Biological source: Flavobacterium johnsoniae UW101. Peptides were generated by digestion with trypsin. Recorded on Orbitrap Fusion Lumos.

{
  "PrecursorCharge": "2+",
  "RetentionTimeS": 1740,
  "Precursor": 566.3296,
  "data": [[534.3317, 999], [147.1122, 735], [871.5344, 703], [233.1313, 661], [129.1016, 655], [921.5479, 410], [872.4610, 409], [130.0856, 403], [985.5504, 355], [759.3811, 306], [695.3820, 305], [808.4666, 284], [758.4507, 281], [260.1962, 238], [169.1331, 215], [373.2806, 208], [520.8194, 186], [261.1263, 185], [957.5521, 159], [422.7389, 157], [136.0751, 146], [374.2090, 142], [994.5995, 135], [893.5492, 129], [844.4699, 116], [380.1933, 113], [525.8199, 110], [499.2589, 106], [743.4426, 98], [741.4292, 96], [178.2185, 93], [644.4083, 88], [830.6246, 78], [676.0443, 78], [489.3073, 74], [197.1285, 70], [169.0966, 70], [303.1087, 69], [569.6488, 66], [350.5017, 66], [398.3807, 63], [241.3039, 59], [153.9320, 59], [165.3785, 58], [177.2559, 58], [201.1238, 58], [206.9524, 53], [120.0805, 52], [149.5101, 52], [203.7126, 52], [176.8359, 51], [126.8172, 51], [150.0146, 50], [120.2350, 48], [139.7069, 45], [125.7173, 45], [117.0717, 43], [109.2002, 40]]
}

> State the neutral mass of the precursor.
1130.645 Da, obtained as 2 × (m/z − 1.00728).

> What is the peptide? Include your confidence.
M(+15.99)IINRDLLK (firm)

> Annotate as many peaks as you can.
mz,ion
147.1122,y1+
260.1962,y2+
373.2806,y3+
644.4083,y5+
758.4507,y6+
871.5344,y7+
261.1263,b2+
374.2090,b3+
759.3811,b6+
380.1933,b6++
872.4610,b7+
985.5504,b8+
129.1016,y1-H2O+
130.0856,y1-NH3+
741.4292,y6-NH3+
197.1285,b2-CH4SO+
695.3820,b6-CH4SO+
808.4666,b7-CH4SO+
921.5479,b8-CH4SO+
233.1313,a2+
844.4699,a7+
957.5521,a8+
534.3317,p-CH4SO++
499.2589,int. INRD